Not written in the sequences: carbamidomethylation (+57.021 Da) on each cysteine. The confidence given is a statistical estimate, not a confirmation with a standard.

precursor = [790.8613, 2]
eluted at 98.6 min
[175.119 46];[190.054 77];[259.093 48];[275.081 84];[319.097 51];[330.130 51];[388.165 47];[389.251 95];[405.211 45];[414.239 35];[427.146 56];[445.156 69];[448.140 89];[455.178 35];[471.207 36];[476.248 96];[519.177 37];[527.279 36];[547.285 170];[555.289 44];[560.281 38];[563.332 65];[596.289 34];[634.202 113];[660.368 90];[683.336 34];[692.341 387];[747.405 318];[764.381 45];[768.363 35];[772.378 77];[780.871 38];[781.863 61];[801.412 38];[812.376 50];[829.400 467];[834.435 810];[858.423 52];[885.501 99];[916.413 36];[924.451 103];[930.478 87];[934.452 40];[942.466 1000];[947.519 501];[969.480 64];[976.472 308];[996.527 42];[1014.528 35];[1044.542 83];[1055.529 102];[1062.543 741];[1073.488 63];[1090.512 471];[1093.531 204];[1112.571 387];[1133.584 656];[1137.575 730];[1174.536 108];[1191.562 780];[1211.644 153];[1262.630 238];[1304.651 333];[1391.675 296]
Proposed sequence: [Acetyl]-M[Oxidation]EEADLSSLAATER
Estimated confidence: 99%
Mods: acetylation on the N-terminus and oxidation on M1
Backbone bonds with an ion: 12 of 13
Observed mass: 1579.708 Da
Peak annotations: 175.119 = y1 | 190.054 = b1 | 319.097 = b2 | 330.130 = int. EEA | 405.211 = y3 | 445.156 = int. EEAD | 448.140 = b3 | 455.178 = b4-CH4SO | 476.248 = y4 | 519.177 = b4 | 547.285 = y5 | 634.202 = b5 | 660.368 = y6 | 747.405 = y7 | 781.863 = precursor-H2O^2 | 834.435 = y8 | 947.519 = y9 | 1044.542 = y10-H2O | 1062.543 = y10 | 1133.584 = y11 | 1262.630 = y12 | 1391.675 = y13
Another precursor seems to contribute: ELQVGIPVADEAGQR/2 at m/z 791.42, with 560.281 = y5 | 942.466 = y9 | 1112.571 = y11 | 1211.644 = y12

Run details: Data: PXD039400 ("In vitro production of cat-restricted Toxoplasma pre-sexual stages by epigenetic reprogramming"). Species in the dataset: Homo sapiens and Toxoplasma gondii RH. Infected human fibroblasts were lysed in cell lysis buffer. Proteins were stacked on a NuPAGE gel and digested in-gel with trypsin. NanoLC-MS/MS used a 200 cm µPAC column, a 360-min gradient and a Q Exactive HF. enzyme=trypsin. The instrument was Q Exactive HF.